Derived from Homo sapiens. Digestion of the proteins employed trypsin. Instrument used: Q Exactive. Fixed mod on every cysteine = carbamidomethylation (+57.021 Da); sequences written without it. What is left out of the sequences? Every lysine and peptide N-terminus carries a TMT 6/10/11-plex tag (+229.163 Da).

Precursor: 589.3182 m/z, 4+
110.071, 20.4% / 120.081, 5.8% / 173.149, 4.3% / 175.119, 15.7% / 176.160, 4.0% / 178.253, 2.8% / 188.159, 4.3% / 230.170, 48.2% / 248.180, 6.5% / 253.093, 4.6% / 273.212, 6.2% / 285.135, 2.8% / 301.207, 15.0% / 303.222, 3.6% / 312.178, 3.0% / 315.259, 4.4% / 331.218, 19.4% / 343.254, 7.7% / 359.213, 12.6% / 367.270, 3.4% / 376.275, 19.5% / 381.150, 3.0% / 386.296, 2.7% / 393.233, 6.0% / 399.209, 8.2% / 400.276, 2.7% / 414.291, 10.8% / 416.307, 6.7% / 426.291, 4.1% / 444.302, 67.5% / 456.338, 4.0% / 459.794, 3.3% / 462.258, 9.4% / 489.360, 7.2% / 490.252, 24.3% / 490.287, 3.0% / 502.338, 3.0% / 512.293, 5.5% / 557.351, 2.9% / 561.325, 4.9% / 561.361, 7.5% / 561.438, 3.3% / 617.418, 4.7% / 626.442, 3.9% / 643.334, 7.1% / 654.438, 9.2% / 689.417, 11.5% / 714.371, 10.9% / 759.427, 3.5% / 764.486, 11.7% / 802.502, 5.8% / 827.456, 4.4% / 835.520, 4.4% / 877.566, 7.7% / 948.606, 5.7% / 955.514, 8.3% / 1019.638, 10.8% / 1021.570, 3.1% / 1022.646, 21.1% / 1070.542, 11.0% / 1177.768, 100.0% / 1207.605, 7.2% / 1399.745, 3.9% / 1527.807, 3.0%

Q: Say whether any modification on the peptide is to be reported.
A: None.

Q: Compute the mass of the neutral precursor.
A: With 1.00728 as the proton mass, (m/z − 1.00728) × 4 = 2353.244 Da.

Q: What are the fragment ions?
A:
mz,ion
175.119,y1
312.178,y2
399.209,y3
512.293,y4
643.334,y5
714.371,y6
827.456,y7
955.514,y8
1070.542,y9
1207.605,y10
331.218,b1
444.302,b2
654.438,b4
1399.745,b11
1527.807,b12
426.291,b2-H2O
303.222,a1
416.307,a2
626.442,a4
381.150,int HDQ
110.071,imm(H)
120.081,imm(F)
230.170,tag ion

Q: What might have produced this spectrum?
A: TLPLTGSTFHDQIAMLSHR
Reliability: 0.99

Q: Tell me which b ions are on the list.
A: b1, b2, b4, b11 and b12.